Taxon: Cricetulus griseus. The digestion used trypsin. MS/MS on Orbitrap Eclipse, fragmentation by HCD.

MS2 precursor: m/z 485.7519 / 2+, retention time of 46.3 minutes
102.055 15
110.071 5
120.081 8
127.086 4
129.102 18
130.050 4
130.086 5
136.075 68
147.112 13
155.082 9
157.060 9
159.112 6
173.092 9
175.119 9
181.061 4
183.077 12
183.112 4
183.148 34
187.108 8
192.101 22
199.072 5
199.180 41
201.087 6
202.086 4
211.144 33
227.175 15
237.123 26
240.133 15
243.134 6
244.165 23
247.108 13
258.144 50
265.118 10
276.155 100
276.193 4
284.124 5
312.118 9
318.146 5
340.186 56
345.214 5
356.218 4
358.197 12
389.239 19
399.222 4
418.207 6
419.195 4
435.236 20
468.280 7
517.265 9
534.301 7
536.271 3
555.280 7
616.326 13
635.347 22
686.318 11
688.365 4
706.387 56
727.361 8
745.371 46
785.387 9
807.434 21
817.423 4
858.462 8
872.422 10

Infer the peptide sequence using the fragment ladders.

A neutral mass of 969.489 Da follows from the precursor at m/z 485.7519 with charge 2+.

y series, read from the C-terminus, starting from water plus a proton (19.018):
y1 175.119: +156.101 = R
y3 435.236: +260.117 = possibly L/I + M(+15.99), or P + Y (order not shown)
y4 534.301: +99.065 = V
y5 635.347: +101.046 = T
y6 706.387: +71.040 = A
y7 807.434: +101.047 = T
Mass difference, last y ion to MH+: 163.06 = Y

Beginning at a proton (1.007), read the b ions from the N-terminus:
b2 265.118: +264.111 = possibly T + Y (order not shown)
b? 536.271: +271.153 = a gap of unknown composition
Going from the last b ion to the whole peptide (MH+ minus water): 416.21 = a gap of unknown composition

Sequence with mass gaps: YTATV(260.117 Da)R.

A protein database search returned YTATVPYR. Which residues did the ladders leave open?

260.117 Da is PY, whose residues add up to 260.116.
Whole peptide: calculated 969.492 Da, measured 969.489.

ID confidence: very strong, 99%
Peaks accounted for: 175.12 is y1, 435.24 is y3, 534.30 is y4, 635.35 is y5, 706.39 is y6, 807.43 is y7, 265.12 is b2, 536.27 is b5, 418.21 is y3-NH3, 247.11 is b2-H2O, 318.15 is b3-H2O, 419.20 is b4-H2O, 237.12 is a2, 136.08 is immonium Y
Probable second peptide in the scan: IIEVGDTPK (2+, m/z 486.27): 147.11 is y1, 227.18 is b2, 244.17 is y2, 345.21 is y3, 356.22 is b3, 616.33 is y6, 745.37 is y7